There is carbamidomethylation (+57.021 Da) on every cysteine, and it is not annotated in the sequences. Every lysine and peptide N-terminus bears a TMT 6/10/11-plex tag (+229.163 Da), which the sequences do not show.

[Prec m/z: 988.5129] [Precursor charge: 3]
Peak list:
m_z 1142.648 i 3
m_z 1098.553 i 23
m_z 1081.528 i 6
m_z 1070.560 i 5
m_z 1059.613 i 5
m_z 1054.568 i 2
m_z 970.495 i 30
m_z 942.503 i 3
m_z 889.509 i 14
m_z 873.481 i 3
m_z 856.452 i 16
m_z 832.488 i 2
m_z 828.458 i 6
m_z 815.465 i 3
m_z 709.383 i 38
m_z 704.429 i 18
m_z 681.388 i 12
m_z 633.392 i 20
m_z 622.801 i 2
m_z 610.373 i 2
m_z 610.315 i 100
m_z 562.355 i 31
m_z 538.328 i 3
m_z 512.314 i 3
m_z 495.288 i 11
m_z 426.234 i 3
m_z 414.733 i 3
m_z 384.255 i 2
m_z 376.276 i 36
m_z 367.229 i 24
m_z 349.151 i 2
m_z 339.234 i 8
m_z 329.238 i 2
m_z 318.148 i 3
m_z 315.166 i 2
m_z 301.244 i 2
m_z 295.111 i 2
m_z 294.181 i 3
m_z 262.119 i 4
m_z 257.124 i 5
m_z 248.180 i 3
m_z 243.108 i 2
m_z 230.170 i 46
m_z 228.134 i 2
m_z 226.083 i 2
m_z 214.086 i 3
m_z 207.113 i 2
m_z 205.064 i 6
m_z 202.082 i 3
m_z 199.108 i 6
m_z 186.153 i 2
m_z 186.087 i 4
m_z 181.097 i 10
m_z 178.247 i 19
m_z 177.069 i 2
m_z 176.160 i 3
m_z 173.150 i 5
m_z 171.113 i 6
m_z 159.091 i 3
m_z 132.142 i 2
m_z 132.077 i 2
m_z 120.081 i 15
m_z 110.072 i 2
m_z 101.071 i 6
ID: HQDVFNQPTLNSFM[+15.9949]GLGQAAWK, probability 99%
Molecular formula: C128[13C]8H205N33[15N]2O37S; Calculated mass: 2962.5165 Da; Precursor mass error: +0.1 ppm; Protein's organism: Homo sapiens
Peak assignments: imm Q at 101.07; imm H at 110.07; imm F at 120.08; imm W at 159.09; int GL at 171.11; int M[+15.9949]G-CO at 177.07; int PT-H2O at 181.10; int GQ at 186.09; int PT at 199.11; int NS at 202.08; int M[+15.9949]G at 205.06; int LN at 228.13; tag ion at 230.17; int NQ at 243.11; int GQA at 257.12; int FN at 262.12; int FM[+15.9949] at 295.11; int LNS at 315.17; int M[+15.9949]GL at 318.15; a1 at 339.23; int NSF at 349.15; b1 at 367.23; y1 at 376.28; int PTLN at 426.23; b2 at 495.29; y2 at 562.36; b3 at 610.32; y3 at 633.39; a4 at 681.39; y4 at 704.43; b4 at 709.38; y5-NH3 at 815.47; a5 at 828.46; y5 at 832.49; b5 at 856.45; y6 at 889.51; a6 at 942.50; b6 at 970.50; y8 at 1059.61; a7 at 1070.56; b7-NH3 at 1081.53; b7 at 1098.55; y9-CH4SO at 1142.65

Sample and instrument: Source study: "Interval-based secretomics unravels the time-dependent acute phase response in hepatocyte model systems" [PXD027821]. Biological source: Homo sapiens. Experimental condition: material: secretome (cell culture supernatant). The peptides result from digestion with trypsin. Acquisition instrument: Q Exactive.